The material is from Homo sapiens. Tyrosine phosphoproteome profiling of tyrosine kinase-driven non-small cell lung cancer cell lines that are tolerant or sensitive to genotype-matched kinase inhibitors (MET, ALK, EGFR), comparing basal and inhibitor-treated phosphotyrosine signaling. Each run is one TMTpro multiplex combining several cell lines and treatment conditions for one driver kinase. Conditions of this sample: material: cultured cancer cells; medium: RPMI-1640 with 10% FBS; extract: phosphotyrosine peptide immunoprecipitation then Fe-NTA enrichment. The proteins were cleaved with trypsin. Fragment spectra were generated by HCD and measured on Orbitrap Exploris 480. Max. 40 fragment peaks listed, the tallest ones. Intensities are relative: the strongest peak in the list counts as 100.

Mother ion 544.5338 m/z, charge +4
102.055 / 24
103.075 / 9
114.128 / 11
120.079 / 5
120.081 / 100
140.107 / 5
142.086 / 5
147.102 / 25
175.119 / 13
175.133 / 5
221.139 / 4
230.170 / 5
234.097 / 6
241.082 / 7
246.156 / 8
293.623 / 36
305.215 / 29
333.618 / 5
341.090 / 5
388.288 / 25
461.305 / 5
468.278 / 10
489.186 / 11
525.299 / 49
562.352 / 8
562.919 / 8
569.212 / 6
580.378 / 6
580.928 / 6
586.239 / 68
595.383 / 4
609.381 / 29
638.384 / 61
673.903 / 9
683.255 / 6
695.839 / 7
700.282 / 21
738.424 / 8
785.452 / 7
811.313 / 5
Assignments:
  120.081 F immonium
  586.239 y(4)
  638.384 b(3)
  525.299 b(2)
  293.623 y(4)^2
  609.381 b(5)^2
  305.215 intact tag
  102.055 E immonium
  700.282 y(5)
  175.119 y(1)
  489.186 y(3)
  468.278 b(1)
  673.903 b(6)^2
  562.352 int. K[TMTpro]E
  246.156 y(2)
  738.424 b(7)^2
  695.839 y(8)^2
  785.452 b(4)
  580.378 int. FK[TMTpro]
  569.212 y(4)-17
  683.255 y(5)-17
  341.090 int. PY[Phospho]
  811.313 y(6)-18
Candidate peptides: {"[TMTpro]-YGLFK[TMTpro]EENPY[Phospho]AR": "99%"}
Mods: a TMTpro tag on the N-terminus, a TMTpro tag on K5 and phosphorylation on Y10 | Molecular formula: C85[13C]14H150N19[15N]4O29P | Precursor mass error: +0.1 ppm | Intensity explained: 79% | Bond coverage: 11 of 11 | Protein match: Pituitary tumor-transforming gene 1 protein-interacting protein (PTTG1IP, P53801)